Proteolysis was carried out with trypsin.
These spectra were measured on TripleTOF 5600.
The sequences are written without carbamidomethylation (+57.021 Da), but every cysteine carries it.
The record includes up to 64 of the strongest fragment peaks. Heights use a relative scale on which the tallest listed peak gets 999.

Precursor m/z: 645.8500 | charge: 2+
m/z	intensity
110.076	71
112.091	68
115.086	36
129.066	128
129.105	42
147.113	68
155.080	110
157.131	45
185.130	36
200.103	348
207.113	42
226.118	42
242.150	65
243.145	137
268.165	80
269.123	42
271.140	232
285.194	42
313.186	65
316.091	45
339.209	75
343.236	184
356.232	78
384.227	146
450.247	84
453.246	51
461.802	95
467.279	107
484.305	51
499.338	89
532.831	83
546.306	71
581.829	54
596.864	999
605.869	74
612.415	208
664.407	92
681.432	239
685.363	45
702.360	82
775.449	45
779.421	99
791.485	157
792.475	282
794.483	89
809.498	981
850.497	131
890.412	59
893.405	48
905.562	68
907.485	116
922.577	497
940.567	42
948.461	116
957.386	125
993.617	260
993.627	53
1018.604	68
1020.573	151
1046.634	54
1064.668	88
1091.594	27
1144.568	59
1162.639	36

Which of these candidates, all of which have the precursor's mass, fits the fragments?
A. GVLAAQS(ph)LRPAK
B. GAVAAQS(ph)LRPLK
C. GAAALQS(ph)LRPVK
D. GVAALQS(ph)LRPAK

Pick C, GAAALQS(ph)LRPVK.

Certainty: 0.99
Fragment annotation: y1 (147.11), y3 (343.24), y4 (499.34), y5 (612.42), y6 (779.42), y7 (907.49), y8 (1020.57), y9 (1091.59), y9++ (546.31), y10 (1162.64), y10++ (581.83), b2 (129.07), b3 (200.10), b4 (271.14), b5 (384.23), b9 (948.46), b11 (1144.57), y6-H3PO4 (681.43), y7-H3PO4 (809.50), y8-H3PO4 (922.58), y8-H3PO4++ (461.80), y9-H3PO4 (993.62), y10-H3PO4 (1064.67), y10-H3PO4++ (532.83), b9-H3PO4 (850.50), a4 (243.15), a5 (356.23), precursor-H3PO4++ (596.86), internal AL (185.13), internal LQ (242.15), internal ALQ (313.19)